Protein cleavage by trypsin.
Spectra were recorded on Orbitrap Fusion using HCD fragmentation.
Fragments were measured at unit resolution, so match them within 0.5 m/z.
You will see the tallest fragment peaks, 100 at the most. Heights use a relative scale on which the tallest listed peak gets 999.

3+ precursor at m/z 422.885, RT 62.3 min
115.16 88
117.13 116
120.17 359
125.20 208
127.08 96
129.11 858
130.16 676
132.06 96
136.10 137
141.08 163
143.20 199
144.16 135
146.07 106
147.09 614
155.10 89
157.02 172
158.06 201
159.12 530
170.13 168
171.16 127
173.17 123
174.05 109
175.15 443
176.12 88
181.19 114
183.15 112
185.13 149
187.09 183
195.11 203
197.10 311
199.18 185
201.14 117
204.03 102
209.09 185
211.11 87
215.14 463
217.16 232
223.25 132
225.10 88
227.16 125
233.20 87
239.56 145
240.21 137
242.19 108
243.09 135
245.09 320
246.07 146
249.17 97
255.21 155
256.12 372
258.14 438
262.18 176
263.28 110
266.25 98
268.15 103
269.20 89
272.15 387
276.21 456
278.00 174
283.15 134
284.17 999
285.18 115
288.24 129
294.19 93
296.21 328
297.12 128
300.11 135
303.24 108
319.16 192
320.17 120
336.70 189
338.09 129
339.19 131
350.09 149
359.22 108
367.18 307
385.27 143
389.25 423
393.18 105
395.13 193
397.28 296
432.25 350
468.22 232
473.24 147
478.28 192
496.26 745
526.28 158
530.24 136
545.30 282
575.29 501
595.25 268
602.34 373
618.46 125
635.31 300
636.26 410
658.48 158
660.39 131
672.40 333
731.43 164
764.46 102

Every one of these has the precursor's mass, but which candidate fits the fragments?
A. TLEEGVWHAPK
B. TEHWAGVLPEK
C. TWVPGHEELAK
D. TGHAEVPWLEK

Choice D, TGHAEVPWLEK. Matched b and y ions per candidate: 8 for A, 5 for B, 4 for C and 13 for D.

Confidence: high, 99%
Identified fragments: [(129.11, "y1-H2O"), (141.08, "b2-H2O"), (147.09, "y1"), (268.15, "a3"), (276.21, "y2"), (296.21, "b3"), (336.70, "y5++"), (367.18, "b4"), (389.25, "y3"), (496.26, "b5 or b9++"), (575.29, "y4"), (595.25, "b6"), (672.40, "y5")]